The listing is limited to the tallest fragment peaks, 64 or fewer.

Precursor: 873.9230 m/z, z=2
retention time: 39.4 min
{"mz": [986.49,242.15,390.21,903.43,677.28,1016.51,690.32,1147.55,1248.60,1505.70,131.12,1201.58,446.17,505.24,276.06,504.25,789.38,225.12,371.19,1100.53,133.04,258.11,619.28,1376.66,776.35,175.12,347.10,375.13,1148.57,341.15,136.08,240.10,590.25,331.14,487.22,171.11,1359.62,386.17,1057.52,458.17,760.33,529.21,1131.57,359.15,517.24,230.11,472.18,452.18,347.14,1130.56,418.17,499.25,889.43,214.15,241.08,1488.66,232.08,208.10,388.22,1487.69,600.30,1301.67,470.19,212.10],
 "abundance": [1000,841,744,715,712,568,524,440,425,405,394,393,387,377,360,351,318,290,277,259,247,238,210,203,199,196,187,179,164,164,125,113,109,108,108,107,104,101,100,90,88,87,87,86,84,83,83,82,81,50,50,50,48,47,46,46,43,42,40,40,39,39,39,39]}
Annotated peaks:
171.11 → internal VA
175.12 → y_1
212.10 → internal QT-H2O
214.15 → a_2
225.12 → b_2-NH3
230.11 → internal QT
240.10 → internal QE-H2O
242.15 → b_2
258.11 → internal QE
341.15 → internal EQT-H2O
359.15 → internal EQT
371.19 → b_3
386.17 → internal QEQ
390.21 → y_4
487.22 → y_5-NH3
499.25 → b_4
504.25 → y_5
600.30 → b_5
619.28 → y_6
690.32 → y_7
789.38 → y_8
903.43 → y_9
1016.51 → y_10
1147.55 → y_11
1248.60 → y_12
1359.62 → y_13-NH3
1376.66 → y_13
1487.69 → y_14-H2O
1488.66 → y_14-NH3
1505.70 → y_14
What it could be:
  IQEQTMLNVADNSGAR (confidence 99%)
Molecular formula: C70H119N23O27S; Calculated mass: 1745.8366 Da; Explained intensity: 55%; Bond coverage: 12 of 15; Protein: Large ribosomal subunit protein uL14 (rplN, P0ADY5); Position in protein: 2-17; Organism: Escherichia coli

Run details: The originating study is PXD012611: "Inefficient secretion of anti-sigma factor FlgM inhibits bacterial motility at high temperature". The sample comes from Escherichia coli. Experimental condition: run type: fraction series; material: cells; pool: peptides of all growth temperatures (37°C and 42°C); extract: high pH reversed-phase peptide fraction. Digestion was done with trypsin. Instrument | Q Exactive.